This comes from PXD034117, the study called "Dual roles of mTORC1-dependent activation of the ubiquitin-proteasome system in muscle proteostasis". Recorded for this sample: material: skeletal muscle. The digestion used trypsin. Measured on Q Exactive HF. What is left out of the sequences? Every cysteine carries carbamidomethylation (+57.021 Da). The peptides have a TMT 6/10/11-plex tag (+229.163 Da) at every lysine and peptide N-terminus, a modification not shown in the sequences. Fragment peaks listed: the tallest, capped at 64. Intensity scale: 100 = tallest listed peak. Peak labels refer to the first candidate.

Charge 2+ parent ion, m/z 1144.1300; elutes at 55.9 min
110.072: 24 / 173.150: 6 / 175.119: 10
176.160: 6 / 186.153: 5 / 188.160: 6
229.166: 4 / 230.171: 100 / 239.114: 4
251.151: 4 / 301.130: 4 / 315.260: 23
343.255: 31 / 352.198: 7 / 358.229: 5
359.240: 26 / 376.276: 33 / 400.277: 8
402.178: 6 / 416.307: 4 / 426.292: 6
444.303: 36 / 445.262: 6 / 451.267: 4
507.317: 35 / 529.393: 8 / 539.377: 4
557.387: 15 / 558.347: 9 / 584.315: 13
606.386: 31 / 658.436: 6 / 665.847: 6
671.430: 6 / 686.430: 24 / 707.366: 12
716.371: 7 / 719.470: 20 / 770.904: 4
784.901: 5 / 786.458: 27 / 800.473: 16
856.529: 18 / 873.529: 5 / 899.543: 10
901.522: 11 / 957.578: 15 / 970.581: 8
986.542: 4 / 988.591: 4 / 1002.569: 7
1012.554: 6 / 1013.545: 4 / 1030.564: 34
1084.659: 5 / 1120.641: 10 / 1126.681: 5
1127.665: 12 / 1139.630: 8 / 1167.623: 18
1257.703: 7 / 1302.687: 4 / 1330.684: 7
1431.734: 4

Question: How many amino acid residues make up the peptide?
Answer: Residue count: 15.

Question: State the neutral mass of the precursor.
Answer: Mass (neutral) 2286.245 Da, computed as (m/z − 1.00728) × 2.

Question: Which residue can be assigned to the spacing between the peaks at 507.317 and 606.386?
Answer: Taking the difference yields 99.069, in agreement with valine (V), residue mass 99.068.

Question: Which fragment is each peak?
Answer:
  376.276 y1
  507.317 y2
  606.386 y3
  719.470 y4
  856.529 y5
  957.578 y6
  1120.641 y7
  1257.703 y8
  343.255 b1
  444.303 b2
  557.387 b3
  686.430 b4
  800.473 b5
  901.522 b6
  1030.564 b7
  1167.623 b8
  584.315 b8++
  1330.684 b9
  665.847 b9++
  1431.734 b10
  716.371 b10++
  784.901 b11++
  426.292 b2-H2O
  539.377 b3-H2O
  1012.554 b7-H2O
  1013.545 b7-NH3
  707.366 b10-H2O++
  315.260 a1
  416.307 a2
  529.393 a3
  658.436 a4
  873.529 a6
  1002.569 a7
  1139.630 a8
  1302.687 a9
  239.114 TH internal
  251.151 HL internal
  301.130 HY internal
  352.198 THL internal
  402.178 HYT internal
  451.267 THLV internal
  110.072 imm(H)
  230.171 whole tag

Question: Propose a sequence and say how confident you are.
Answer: ITIENTEHYTHLVMK (0.99)